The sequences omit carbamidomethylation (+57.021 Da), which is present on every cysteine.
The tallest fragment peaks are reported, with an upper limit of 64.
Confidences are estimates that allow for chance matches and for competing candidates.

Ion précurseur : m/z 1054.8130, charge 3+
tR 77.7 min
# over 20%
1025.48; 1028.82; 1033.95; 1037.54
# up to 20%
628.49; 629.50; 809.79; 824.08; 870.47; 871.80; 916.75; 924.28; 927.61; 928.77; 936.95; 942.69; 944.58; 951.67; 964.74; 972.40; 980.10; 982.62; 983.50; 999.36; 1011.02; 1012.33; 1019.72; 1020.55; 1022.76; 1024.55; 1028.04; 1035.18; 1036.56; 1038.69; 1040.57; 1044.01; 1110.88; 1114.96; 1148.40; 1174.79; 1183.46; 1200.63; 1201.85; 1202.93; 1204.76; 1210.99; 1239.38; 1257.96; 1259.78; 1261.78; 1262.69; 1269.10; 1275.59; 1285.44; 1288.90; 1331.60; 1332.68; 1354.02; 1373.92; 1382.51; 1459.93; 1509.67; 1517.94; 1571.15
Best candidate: not identified
Observed mass: 3161.417 Da

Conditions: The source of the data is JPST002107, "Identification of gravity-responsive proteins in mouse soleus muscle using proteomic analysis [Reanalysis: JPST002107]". Species of origin: Mus musculus. Sample conditions: strain: C57BL/6J; material: soleus muscle; treatment: hypergravity. Protein digestion was performed with trypsin. MS/MS acquired on LTQ Orbitrap Elite. MS2 resolution: low (0.5 m/z tolerance).